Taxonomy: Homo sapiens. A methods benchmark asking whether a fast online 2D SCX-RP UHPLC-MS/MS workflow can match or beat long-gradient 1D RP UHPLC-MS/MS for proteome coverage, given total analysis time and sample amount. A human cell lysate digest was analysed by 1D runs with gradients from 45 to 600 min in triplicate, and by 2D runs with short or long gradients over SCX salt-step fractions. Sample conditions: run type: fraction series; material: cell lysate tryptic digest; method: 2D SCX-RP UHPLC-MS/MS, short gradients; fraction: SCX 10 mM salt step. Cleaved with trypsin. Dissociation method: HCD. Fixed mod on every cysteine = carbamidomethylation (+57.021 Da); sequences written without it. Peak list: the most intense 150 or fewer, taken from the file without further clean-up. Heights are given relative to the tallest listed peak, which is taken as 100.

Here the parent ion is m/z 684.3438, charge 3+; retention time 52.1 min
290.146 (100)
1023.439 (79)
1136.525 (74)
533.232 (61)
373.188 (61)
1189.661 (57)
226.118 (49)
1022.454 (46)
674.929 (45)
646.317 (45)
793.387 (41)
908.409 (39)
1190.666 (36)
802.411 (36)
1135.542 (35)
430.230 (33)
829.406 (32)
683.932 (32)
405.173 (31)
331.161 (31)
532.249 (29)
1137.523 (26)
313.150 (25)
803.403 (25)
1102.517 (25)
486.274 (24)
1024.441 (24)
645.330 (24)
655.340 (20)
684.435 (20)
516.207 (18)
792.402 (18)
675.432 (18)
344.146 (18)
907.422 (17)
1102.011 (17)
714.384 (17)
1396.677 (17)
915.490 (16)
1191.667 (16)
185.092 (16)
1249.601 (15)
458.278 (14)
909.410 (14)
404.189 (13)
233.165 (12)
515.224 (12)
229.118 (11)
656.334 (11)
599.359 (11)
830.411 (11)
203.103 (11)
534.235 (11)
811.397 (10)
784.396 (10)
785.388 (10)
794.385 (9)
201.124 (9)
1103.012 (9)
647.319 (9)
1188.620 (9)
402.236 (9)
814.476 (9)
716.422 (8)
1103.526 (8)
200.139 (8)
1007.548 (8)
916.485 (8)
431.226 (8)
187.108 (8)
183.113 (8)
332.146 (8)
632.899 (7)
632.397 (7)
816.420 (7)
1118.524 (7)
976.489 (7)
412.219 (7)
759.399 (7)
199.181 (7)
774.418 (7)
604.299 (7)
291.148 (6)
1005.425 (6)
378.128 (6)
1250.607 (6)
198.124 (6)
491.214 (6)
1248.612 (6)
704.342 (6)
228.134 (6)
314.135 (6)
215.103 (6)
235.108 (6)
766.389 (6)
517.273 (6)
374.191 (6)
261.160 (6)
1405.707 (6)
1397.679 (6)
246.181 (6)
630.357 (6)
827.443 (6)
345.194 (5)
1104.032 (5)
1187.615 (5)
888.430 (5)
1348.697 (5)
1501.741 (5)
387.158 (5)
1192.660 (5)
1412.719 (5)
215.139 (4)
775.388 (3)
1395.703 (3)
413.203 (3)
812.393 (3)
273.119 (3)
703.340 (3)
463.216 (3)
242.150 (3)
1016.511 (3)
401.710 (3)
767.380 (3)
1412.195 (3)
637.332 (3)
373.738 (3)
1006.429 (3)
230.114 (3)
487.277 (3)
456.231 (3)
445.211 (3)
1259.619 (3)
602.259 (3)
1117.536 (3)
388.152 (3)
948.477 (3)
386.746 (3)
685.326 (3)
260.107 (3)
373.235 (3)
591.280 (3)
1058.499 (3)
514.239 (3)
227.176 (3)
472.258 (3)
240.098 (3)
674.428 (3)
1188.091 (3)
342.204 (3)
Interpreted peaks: 290.15 y2, 405.17 y3, 533.23 y4, 646.32 y5, 793.39 y6, 908.41 y7, 1023.44 y8, 1136.53 y9, 1249.60 y10, 1396.68 y11, 811.40 y13++, 203.10 b2, 331.16 b3, 430.23 b4, 655.34 b6, 802.41 b7, 915.49 b8, 1405.71 b12, 273.12 y2-NH3, 387.16 y3-H2O, 515.22 y4-H2O, 516.21 y4-NH3, 1005.43 y8-H2O, 185.09 b2-H2O, 313.15 b3-H2O, 314.14 b3-NH3, 412.22 b4-H2O, 413.20 b4-NH3, 637.33 b6-H2O, 784.40 b7-H2O, 785.39 b7-NH3, 402.24 a4, 774.42 a7, 198.12 internal PQ-CO, 199.18 internal IL-CO, 200.14 internal QV-CO, 201.12 internal LD-CO, 226.12 internal PQ, 227.18 internal IL, 228.13 internal QV, 229.12 internal LD, 230.11 internal TQ, 233.17 internal FI-CO, 242.15 internal IQ, 261.16 internal FI, 342.20 internal ILD, 344.15 internal LDD, 373.19 internal PQF, 378.13 internal DDF, 472.26 internal VPQF, 486.27 internal PQFI, 491.21 internal LDDF, 599.36 internal PQFIL, 714.38 internal PQFILD, 291.15 y2 M+1, 374.19 internal PQF M+1, 487.28 internal PQFI M+1, 534.24 y4 M+1, 647.32 y5 M+1, 794.39 y6 M+1, 909.41 y7 M+1, 916.49 b8 M+1, 1006.43 y8-H2O M+1, 1024.44 y8 M+1, 1137.52 y9 M+1, 1250.61 y10 M+1, 1397.68 y11 M+1
Top candidate: TTQVPQFILDDFIQN[Deamidated]DR - 85%; or TTQVPQFILDDFIQ[Deamidated]NDR - 15%
The peaks do not settle the modification site.
Mods: deamidation on N15; Bonds covered: 13 of 16; Protein: ATP-dependent RNA helicase A (DHX9, Q08211); Location: 418-434; Species: Homo sapiens; Observed mass: 2050.010 Da